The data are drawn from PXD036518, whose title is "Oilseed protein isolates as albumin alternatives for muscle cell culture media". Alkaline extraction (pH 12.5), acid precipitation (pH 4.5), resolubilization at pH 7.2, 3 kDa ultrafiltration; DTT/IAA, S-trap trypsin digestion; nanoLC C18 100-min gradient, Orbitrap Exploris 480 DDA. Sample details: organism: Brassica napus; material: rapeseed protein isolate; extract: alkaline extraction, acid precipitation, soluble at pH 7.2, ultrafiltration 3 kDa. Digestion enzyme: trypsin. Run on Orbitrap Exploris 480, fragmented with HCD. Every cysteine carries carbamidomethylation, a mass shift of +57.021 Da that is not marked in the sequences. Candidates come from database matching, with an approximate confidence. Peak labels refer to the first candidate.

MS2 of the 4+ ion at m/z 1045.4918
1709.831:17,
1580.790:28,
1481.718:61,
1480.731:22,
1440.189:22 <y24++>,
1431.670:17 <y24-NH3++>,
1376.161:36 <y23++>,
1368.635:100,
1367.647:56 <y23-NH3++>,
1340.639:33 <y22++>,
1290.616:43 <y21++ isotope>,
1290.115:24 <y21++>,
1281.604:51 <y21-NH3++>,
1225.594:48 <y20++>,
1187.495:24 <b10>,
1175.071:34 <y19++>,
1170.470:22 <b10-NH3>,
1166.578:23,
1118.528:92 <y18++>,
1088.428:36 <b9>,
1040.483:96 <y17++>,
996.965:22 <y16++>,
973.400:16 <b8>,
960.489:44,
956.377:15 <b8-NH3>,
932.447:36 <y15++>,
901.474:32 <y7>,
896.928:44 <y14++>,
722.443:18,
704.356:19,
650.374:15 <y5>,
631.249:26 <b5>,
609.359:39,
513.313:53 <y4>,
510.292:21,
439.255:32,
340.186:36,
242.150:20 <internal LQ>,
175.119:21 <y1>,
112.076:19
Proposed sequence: NECNLDNLDVLQATETIK(+27.99)SEAGQIEYWDHNHPQIR (prob. 90%)
Mods: formylation on K18; Molecular formula: C178H272N52O63S; Error: -0.4 ppm; Cleavages seen: 19 of 34; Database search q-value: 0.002; Observed mass: 4177.938 Da